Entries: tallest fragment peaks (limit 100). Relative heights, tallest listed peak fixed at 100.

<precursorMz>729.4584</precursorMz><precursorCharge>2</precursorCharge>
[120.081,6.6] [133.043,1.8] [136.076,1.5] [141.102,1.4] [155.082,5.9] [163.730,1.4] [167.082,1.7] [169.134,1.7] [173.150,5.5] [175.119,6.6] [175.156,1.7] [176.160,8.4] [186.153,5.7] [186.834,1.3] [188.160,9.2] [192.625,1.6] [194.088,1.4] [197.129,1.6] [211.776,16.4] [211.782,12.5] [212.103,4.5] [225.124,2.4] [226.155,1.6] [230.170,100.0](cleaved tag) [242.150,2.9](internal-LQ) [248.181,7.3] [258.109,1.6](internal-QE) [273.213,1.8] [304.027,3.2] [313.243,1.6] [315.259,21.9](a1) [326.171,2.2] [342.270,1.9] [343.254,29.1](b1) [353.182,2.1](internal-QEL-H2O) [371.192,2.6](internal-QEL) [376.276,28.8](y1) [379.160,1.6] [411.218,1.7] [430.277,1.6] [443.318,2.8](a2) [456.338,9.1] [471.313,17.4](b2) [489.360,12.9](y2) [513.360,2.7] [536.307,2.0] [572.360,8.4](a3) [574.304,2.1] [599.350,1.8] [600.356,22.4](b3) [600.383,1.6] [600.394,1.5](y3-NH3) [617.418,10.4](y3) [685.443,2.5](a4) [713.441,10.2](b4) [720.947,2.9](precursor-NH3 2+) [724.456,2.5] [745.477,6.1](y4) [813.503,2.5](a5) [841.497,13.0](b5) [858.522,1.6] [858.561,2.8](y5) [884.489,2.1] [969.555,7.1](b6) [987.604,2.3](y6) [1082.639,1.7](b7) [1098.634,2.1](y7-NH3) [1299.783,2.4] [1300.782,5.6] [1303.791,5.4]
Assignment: (tmt)-LQELQQLK(tmt)
Confidence: almost certain
Modifications: a TMT 6/10/11-plex tag on the N-terminus and a TMT 6/10/11-plex tag on K8; Elemental formula: C60[13C]8H118N14[15N]2O18; Monoisotopic mass: 1456.9019 Da; Explained intensity: 66%; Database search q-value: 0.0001; Organism: Mus musculus; Precursor neutral mass: 1456.902 Da

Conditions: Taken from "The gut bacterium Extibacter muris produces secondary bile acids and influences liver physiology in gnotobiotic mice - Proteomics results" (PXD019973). Source organism: Mus musculus. The proteins underwent trypsin digestion. Data acquired on Q Exactive HF.